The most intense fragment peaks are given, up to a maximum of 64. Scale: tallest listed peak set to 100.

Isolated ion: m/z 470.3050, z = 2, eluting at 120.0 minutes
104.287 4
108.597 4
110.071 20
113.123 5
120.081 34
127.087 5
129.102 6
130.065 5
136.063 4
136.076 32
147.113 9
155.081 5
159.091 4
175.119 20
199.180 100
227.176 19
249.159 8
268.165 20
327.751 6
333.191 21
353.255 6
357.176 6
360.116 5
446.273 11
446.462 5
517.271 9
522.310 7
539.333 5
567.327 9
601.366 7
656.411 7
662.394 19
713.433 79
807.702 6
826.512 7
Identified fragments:
m/z 147.113: y1
m/z 333.191: y2
m/z 446.273: y3
m/z 656.411: y5
m/z 713.433: y6
m/z 826.512: y7
m/z 227.176: b2
m/z 129.102: y1-H2O
m/z 199.180: a2
m/z 127.087: internal-GP-CO
m/z 155.081: internal-GP
m/z 268.165: internal-IGP
m/z 159.091: immonium W
Proposed peptide: LIGPILWK [99%]
PTMs: none | Chemical formula: C48H78N10O9 | Intensity explained: 57% | Bond coverage: 6 of 7 | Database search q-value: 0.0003

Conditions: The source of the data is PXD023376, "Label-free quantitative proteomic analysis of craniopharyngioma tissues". Sample origin: Homo sapiens. The sample: material: tumor tissue; clinical group: adamantinomatous craniopharyngioma. Proteins were proteolysed with trypsin. The fragmentation method was HCD, and the measurements were made on Q Exactive Plus.